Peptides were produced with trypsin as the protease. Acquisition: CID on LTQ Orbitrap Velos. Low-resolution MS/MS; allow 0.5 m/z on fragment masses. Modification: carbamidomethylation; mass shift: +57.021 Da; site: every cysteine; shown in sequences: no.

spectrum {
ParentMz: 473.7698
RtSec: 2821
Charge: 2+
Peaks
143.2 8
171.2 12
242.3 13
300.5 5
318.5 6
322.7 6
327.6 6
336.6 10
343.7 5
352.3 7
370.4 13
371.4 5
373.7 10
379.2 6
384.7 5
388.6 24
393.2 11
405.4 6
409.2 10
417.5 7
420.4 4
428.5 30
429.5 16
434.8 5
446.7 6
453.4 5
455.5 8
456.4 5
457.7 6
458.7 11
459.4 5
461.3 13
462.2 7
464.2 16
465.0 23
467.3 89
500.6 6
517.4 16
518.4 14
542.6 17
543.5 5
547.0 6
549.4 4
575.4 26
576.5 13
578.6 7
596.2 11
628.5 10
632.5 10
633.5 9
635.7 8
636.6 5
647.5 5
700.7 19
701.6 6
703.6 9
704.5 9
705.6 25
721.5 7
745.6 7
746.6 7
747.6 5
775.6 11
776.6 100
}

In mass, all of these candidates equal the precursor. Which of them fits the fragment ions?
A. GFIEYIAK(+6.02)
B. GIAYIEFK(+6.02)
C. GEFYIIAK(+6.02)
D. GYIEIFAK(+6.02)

Best fit: B
In terms of matched b and y ions, the counts are 3 for A, 11 for B, 0 for C and 3 for D.

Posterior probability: 98%
Peak identities: 776.6 = y6; 705.6 = y5; 465.0 = p-H2O^2; 542.6 = y4; 242.3 = b3; 171.2 = b2; 143.2 = a2; 405.4 = b4; 543.5 = y4 iso1; 647.5 = b6